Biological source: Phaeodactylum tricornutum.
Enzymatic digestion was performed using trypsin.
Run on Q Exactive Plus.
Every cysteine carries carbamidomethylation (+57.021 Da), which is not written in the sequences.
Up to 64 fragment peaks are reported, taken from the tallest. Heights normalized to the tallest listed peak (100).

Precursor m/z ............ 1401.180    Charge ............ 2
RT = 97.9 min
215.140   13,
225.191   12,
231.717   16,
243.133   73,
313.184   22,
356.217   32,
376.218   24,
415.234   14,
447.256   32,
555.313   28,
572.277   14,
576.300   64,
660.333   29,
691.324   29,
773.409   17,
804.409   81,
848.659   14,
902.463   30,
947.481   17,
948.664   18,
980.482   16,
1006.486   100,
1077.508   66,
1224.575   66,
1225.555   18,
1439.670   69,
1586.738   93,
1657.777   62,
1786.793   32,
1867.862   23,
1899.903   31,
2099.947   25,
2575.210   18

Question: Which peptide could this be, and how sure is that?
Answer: LELAQFAELEAFSQFASDLDEATQK - almost certain

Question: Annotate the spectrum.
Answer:
y3	376.218
y4	447.256
y5	576.300
y6	691.324
y7	804.409
y9	1006.486
y10	1077.508
y11	1224.575
y13	1439.670
y14	1586.738
y15	1657.777
y16	1786.793
y17	1899.903
y19	2099.947
b2	243.133
b3	356.217
b5	555.313
b7	773.409
b8	902.463
a2	215.140
int. LAQ	313.184

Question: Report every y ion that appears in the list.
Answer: y3, y4, y5, y6, y7, y9, y10, y11, y13, y14, y15, y16, y17 and y19.

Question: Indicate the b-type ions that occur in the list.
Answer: b2, b3, b5, b7 and b8.

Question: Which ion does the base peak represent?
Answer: The ion observed at m/z 1006.486 is y9. It represents the last 9 residues (SDLDEATQK), charge 1+.